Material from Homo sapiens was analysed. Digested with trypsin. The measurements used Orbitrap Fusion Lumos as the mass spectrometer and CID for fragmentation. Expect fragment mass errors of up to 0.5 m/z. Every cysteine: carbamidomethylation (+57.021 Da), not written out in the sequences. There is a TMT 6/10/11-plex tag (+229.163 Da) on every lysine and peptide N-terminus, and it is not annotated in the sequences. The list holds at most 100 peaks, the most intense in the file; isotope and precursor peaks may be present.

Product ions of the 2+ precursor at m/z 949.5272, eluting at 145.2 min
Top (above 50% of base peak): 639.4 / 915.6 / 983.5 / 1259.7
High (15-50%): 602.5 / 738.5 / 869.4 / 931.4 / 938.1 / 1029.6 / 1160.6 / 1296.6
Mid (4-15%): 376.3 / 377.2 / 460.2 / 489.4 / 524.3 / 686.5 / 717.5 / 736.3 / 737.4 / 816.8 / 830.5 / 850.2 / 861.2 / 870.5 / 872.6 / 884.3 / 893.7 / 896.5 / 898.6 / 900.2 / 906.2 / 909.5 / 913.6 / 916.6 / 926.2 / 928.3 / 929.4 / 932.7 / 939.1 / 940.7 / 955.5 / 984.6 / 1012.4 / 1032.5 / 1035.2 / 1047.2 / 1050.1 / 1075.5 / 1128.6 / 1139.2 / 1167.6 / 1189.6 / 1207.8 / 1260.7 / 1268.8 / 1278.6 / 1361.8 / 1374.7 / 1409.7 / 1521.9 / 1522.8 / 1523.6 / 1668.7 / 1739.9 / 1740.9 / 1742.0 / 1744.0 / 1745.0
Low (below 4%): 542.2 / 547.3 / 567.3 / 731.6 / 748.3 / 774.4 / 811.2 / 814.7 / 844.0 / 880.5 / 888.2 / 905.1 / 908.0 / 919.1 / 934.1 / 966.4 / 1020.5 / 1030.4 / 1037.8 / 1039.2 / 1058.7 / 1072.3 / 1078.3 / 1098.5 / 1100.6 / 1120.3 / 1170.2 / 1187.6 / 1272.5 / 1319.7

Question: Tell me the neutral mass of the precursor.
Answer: A neutral mass of 1897.040 Da follows from (m/z − 1.00728) × 2.

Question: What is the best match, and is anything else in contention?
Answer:
  FFDVMNPSEILK (very strong)

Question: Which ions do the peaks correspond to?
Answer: 376.3 [y1], 489.4 [y2], 602.5 [y3], 731.6 [y4], 915.6 [y6], 1029.6 [y7], 1160.6 [y8], 1259.7 [y9], 1374.7 [y10], 1521.9 [y11], 377.2 [b1], 524.3 [b2], 639.4 [b3], 738.5 [b4], 869.4 [b5], 983.5 [b6], 1167.6 [b8], 1296.6 [b9], 1409.7 [b10], 1522.8 [b11], 898.6 [y6-NH3], 966.4 [b6-NH3], 1278.6 [b9-H2O], 955.5 [a6], 940.7 [precursor-H2O++], 870.5 [b5 13C], 916.6 [y6 13C], 984.6 [b6 13C], 1260.7 [y9 13C], 1523.6 [b11 13C]